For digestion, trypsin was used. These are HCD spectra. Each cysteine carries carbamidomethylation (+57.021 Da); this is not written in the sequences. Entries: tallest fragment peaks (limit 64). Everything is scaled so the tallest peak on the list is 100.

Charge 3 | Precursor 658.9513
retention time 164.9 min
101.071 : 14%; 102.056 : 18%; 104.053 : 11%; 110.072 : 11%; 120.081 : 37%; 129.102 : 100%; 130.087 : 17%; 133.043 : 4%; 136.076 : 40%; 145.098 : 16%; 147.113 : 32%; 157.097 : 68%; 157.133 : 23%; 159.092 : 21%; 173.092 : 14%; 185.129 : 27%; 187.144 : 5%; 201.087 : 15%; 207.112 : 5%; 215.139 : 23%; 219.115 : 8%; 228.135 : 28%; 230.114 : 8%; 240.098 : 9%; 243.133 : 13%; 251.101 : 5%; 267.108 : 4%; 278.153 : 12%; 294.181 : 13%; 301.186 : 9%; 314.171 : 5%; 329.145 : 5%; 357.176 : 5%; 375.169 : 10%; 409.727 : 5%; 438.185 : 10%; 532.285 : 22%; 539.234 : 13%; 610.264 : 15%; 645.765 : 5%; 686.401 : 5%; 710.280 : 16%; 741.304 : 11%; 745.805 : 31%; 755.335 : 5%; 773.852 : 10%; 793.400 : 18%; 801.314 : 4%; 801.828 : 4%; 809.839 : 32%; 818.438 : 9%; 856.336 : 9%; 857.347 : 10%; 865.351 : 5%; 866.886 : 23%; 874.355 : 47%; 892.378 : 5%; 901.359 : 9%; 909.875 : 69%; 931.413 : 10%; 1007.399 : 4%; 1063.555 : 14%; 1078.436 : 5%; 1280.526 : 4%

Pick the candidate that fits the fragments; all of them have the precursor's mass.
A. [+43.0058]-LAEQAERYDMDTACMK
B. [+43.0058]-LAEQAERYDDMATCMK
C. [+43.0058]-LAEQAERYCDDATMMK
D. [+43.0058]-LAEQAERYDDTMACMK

B
The b and y ion matches total 14 for A, 16 for B, 11 for C and 14 for D.

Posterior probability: 99%
Ions assigned: 101.071 is imm Q; 102.056 is imm E; 104.053 is imm M; 129.102 is a1; 130.087 is y1-NH3; 133.043 is imm C(cam); 136.076 is imm Y; 145.098 is AT-CO internal; 147.113 is y1; 157.097 is b1; 173.092 is AT internal; 201.087 is AE internal; 228.135 is b2; 278.153 is y2; 329.145 is AEQ internal; 357.176 is b3; 438.185 is y3; 539.234 is y4; 610.264 is y5; 645.765 is y10++; 710.280 is y11++; 741.304 is y6; 745.805 is y12++; 801.314 is y13-NH3++; 809.839 is y13++; 856.336 is y7; 865.351 is y14-H2O++; 874.355 is y14++; 901.359 is y15-NH3++; 909.875 is y15++